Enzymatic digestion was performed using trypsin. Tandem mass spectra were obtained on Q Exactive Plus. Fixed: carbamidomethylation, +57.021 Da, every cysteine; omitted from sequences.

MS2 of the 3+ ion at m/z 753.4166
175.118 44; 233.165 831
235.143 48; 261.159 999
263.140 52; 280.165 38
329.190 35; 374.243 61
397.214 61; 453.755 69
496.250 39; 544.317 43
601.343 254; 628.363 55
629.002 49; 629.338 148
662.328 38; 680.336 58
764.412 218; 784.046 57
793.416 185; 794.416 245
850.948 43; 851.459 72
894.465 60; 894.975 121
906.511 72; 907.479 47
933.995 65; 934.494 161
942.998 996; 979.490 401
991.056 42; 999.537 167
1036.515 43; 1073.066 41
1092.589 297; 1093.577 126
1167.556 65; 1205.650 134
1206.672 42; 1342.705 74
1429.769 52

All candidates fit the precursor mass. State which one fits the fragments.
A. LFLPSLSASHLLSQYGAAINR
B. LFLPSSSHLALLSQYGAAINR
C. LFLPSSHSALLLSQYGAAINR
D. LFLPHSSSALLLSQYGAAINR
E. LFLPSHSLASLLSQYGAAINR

A, namely LFLPSLSASHLLSQYGAAINR. For the b and y ions, the match counts are 17 for A, 14 for B, 14 for C, 13 for D and 14 for E.

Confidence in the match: near certain
Fragment annotation: b2 261.16 | y18++ 943.00 | a2 233.17 | y9 979.49 | y10 1092.59 | y6 601.34 | y15++ 794.42 | y7 764.41 | y19++ 999.54 | y18-NH3++ 934.49 | y11 1205.65 | y12 1342.71 | y18-H2O++ 934.00 | b3 374.24 | y17++ 894.47 | y13 1429.77 | y18+++ 629.00 | y1 175.12 | y5 544.32 | y16++ 850.95 | y20++ 1073.07